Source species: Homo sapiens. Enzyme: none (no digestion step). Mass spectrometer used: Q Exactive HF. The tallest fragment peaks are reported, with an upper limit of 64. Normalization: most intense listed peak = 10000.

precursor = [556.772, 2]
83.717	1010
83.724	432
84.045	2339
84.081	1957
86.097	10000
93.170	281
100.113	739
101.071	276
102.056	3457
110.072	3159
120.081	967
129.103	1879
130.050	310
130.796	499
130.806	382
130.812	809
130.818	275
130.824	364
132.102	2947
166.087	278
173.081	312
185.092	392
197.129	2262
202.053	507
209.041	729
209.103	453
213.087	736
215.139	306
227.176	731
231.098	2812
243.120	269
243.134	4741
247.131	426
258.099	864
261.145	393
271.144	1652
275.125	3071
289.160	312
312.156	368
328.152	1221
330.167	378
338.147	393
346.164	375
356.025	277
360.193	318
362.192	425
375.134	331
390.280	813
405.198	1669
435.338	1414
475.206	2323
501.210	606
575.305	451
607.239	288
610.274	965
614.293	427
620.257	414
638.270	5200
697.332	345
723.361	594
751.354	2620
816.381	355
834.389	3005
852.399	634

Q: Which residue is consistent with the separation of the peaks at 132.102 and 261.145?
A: Difference 129.043, in line with glutamate (E) (residue mass 129.043).

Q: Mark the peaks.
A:
| m/z | ion |
|---|---|
| 132.102 | y1 |
| 261.145 | y2 |
| 362.192 | y3 |
| 275.125 | b2 |
| 346.164 | b3 |
| 475.206 | b4 |
| 638.270 | b5 |
| 751.354 | b6 |
| 852.399 | b7 |
| 243.134 | y2-18 |
| 328.152 | b3-18 |
| 620.257 | b5-18 |
| 834.389 | b7-18 |
| 247.131 | a2 |
| 610.274 | a5 |
| 723.361 | a6 |
| 197.129 | internal LT-18 |
| 209.103 | internal HA |
| 213.087 | internal TE-18 |
| 215.139 | internal LT |
| 231.098 | internal TE |
| 338.147 | internal HAE |
| 501.210 | internal HAEY |
| 84.045 | imm E-18 |
| 86.097 | imm L/I |
| 102.056 | imm E |
| 110.072 | imm H |

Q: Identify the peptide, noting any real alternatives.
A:
* HHAEYLTEL (99%)

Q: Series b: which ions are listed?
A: b2, b3, b4, b5, b6 and b7.